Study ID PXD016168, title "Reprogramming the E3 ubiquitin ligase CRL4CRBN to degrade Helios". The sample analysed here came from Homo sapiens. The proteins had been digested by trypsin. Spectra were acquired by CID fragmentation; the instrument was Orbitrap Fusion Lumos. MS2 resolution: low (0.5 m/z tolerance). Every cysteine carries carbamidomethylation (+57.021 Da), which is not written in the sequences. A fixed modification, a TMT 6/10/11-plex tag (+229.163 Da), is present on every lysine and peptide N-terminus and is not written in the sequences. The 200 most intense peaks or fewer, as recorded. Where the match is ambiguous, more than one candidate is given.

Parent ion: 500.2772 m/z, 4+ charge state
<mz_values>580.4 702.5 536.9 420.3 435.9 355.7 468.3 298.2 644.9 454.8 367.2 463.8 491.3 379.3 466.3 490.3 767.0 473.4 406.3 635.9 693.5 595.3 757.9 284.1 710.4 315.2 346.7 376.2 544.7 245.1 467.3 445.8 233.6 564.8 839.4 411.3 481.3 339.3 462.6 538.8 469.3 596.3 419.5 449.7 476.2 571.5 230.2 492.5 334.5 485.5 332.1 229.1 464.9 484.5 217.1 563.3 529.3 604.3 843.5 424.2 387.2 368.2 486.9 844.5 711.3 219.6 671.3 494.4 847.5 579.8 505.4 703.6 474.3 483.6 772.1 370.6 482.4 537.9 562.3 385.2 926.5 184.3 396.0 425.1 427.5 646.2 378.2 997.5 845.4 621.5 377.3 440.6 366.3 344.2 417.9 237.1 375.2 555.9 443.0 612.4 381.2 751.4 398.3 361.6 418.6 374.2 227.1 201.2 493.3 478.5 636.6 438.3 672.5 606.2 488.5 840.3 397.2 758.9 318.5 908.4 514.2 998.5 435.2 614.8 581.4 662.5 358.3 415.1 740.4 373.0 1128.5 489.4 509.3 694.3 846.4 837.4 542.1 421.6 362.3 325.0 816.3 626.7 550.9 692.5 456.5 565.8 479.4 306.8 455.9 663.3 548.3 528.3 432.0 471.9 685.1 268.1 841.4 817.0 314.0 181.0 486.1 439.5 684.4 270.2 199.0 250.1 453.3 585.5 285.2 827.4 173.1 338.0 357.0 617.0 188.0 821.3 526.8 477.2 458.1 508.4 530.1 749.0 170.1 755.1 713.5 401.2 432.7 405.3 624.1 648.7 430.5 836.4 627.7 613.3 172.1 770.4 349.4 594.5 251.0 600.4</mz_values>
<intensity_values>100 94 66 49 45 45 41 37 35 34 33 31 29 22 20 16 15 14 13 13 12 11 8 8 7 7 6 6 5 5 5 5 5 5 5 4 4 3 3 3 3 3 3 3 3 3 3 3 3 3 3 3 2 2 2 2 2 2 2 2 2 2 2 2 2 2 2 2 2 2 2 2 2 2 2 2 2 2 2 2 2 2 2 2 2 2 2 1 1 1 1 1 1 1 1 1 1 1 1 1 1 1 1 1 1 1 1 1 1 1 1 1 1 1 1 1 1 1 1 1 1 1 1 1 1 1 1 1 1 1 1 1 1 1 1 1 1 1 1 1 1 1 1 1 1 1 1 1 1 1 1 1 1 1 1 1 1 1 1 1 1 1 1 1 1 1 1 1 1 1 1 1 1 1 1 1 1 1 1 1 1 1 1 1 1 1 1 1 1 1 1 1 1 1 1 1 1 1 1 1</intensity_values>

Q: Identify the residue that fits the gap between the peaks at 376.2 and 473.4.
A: Gap of 97.2 observed, consistent with residue mass 97.1 for proline (P).

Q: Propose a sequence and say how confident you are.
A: HVEDESAMLQRPK
P(correct): 99%

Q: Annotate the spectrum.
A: 376.2 y1, 473.4 y2, 315.2 y3²⁺, 379.3 y4²⁺, 435.9 y5²⁺, 536.9 y7²⁺, 580.4 y8²⁺, 644.9 y9²⁺, 702.5 y10²⁺, 767.0 y11²⁺, 367.2 b1, 466.3 b2, 595.3 b3, 298.2 b3²⁺, 710.4 b4, 355.7 b4²⁺, 839.4 b5, 420.3 b5²⁺, 463.8 b6²⁺, 564.8 b8²⁺, 635.9 y9-H2O²⁺, 693.5 y10-H2O²⁺, 757.9 y11-H2O²⁺, 454.8 b6-H2O²⁺, 490.3 b7-H2O²⁺, 339.3 a1, 368.2 b1 M+1, 377.3 y1 M+1, 467.3 b2 M+1, 474.3 y2 M+1, 596.3 b3 M+1, 711.3 b4 M+1, 840.3 b5 M+1

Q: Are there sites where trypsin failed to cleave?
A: No missed sites.

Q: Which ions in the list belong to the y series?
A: y1, y2, y3, y4, y5, y7, y8, y9, y10 and y11.

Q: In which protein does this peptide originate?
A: Protein arginine N-methyltransferase 9 (PRMT9, Q6P2P2), residues 639 to 651.

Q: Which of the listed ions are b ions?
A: b1, b2, b3, b4, b5, b6 and b8.